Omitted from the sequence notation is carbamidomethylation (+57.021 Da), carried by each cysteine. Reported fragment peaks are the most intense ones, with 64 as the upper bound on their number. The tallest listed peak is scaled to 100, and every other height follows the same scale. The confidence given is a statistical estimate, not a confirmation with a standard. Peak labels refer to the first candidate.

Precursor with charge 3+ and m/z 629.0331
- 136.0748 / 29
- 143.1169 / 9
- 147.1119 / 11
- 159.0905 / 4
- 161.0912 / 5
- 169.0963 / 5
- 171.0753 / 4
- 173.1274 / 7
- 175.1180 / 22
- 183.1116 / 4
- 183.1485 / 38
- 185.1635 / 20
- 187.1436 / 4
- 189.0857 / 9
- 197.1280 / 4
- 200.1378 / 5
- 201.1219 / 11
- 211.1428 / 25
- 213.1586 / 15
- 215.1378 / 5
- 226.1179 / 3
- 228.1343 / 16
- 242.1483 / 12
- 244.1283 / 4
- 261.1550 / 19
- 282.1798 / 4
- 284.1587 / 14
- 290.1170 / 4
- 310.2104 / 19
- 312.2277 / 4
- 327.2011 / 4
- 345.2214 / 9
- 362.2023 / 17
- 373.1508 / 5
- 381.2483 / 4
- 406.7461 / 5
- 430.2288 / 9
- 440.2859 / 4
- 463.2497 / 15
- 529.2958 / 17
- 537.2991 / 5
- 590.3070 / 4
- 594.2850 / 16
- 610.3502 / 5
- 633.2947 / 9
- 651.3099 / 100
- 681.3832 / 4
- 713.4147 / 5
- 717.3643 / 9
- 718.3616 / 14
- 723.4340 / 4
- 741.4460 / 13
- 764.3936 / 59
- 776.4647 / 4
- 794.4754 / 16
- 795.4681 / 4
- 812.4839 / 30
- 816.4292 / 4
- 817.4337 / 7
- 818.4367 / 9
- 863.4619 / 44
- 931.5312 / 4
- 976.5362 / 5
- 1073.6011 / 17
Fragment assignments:
147.11: y1
261.16: y2
362.20: y3
463.25: y4
594.29: y5
651.31: y6
764.39: y7
863.46: y8
976.54: y9
1073.60: y10
537.30: y10++
189.09: b2
430.23: b4
529.30: b5
741.45: b7
812.48: b8
244.13: y2-NH3
633.29: y6-H2O
171.08: b2-H2O
284.16: b3-H2O
610.35: b6-H2O
723.43: b7-H2O
794.48: b8-H2O
161.09: a2
169.10: internal-AP
183.15: internal-PI-CO
185.16: internal-VL-CO
187.14: internal-TI-CO
197.13: internal-TI-H2O
200.14: internal-QV-CO
211.14: internal-PI
213.16: internal-VL
215.14: internal-TI
228.13: internal-QV
242.15: internal-IQ
282.18: internal-LAP
290.12: internal-GMT
310.21: internal-PIV
312.23: internal-VVL
327.20: internal-QVV
381.25: internal-VLAP
440.29: internal-IQVV
Plausible peptides:
  STIQVVLAPIVIGMTTNK (prob. 99%)
Modifications: none
Theoretical neutral mass: 1884.0754 Da
Explained intensity: 79%
Organism: Phaeodactylum tricornutum
Residues whose order the peaks leave open: S1-T2, I3-Q4, V6-L7

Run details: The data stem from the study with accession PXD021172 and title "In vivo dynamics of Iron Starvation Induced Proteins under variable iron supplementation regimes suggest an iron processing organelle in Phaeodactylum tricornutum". The sample derives from Phaeodactylum tricornutum. Sample conditions: material: cells. Digest: trypsin. Acquisition was done on Q Exactive Plus.